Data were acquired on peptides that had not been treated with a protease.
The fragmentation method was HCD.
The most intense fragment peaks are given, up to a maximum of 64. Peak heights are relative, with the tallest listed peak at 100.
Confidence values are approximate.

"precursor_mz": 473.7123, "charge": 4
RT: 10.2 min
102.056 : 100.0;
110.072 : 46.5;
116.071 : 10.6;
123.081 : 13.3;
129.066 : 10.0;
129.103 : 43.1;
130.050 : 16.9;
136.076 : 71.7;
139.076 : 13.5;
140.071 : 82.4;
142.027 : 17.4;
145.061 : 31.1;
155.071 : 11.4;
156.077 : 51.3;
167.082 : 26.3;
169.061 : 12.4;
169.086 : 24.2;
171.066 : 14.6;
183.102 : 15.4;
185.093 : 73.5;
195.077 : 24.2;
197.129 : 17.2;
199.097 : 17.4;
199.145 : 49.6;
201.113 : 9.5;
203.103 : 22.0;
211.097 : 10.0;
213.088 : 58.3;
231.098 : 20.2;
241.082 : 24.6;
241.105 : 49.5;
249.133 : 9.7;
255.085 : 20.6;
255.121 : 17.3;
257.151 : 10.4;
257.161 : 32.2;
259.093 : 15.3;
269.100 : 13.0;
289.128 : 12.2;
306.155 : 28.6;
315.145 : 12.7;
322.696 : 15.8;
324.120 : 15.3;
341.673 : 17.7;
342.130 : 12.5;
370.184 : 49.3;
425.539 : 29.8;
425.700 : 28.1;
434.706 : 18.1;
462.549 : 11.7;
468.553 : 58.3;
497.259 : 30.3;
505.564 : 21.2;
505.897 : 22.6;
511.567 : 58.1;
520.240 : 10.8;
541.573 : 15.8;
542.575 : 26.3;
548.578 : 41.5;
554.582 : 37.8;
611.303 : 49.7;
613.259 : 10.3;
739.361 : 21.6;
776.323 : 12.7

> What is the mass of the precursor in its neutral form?
1890.820 Da, where the mass equals 4 times (m/z − 1.00728).

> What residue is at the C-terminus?
It is histidine (H).

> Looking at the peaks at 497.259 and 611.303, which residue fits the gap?
Difference 114.044, in line with asparagine (N) (residue mass 114.043).

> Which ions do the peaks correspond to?
156.077 → y1
497.259 → y4
249.133 → y4^2+
611.303 → y5
306.155 → y5^2+
341.673 → y6^2+
739.361 → y7
370.184 → y7^2+
434.706 → y8^2+
425.539 → y11^3+
468.553 → y12^3+
511.567 → y13^3+
554.582 → y14^3+
231.098 → b2
425.700 → y8-H2O^2+
213.088 → b2-H2O
342.130 → b3-H2O
102.056 → a1
203.103 → a2
129.066 → GA internal
241.082 → EE-H2O internal
259.093 → EE internal
110.072 → imm. H
136.076 → imm. Y

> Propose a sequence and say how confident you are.
1. ETEEERSYEGANGRQH | almost certain

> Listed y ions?
y1, y4, y5, y6, y7, y8, y11, y12, y13 and y14.